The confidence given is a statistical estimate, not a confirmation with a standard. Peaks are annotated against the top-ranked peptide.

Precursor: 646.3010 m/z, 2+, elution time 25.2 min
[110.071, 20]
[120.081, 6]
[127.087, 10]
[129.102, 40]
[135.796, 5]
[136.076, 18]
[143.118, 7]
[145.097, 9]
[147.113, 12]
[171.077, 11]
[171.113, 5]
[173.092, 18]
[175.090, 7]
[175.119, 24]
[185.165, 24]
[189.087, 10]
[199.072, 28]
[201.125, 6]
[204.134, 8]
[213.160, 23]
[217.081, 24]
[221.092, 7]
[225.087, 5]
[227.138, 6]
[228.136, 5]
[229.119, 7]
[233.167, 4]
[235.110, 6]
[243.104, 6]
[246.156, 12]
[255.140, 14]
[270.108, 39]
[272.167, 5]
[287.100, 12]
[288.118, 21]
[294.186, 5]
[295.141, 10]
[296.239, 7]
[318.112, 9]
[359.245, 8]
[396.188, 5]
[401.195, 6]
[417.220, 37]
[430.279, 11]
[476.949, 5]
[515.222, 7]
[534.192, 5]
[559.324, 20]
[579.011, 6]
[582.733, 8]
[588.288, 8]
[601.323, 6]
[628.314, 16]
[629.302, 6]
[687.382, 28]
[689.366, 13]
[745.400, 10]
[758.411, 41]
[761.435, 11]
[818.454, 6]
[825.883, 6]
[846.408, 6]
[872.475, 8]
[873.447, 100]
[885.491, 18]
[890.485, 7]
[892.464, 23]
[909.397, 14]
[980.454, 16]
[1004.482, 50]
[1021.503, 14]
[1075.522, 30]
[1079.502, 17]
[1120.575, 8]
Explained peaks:
175.119,y1 +R
246.156,y2 +A
359.245,y3 +L
430.279,y4 +A
559.324,y5 +E
687.382,y6 +Q
758.411,y7 +A
873.447,y8 +D
1004.482,y9 +M
1075.522,y10 +A
217.081,b2 +N[Deamidated]T
288.118,b3 +A
534.192,b5 +MD
199.072,b2-18
270.108,b3-18
189.087,a2
145.097,int TA-28
173.092,int TA
318.112,int AMD
Top hit: N[Deamidated]TAMDAQEALAR 0.98
Precursor error: +0.0 ppm | Matched intensity: 45% | Bond coverage: 10 of 11 | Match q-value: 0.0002 | Protein match: Arginine/serine-rich coiled-coil protein 2 (RSRC2, Q7L4I2)

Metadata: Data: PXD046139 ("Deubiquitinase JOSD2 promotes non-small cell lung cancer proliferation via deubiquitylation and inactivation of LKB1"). The sample analysed here came from Homo sapiens. 293FT/293T cells expressing JOSD2-HA or JOSD2-SBP (or vector); NP40/RIPA lysis; HA-bead or streptavidin pull-down; on-bead trypsin digestion; LC-MS/MS on a Q Exactive Plus. Experimental condition: material: cell lysate affinity pull-down. Digestion protease: trypsin. MS instrument: Q Exactive Plus | fragmentation: HCD.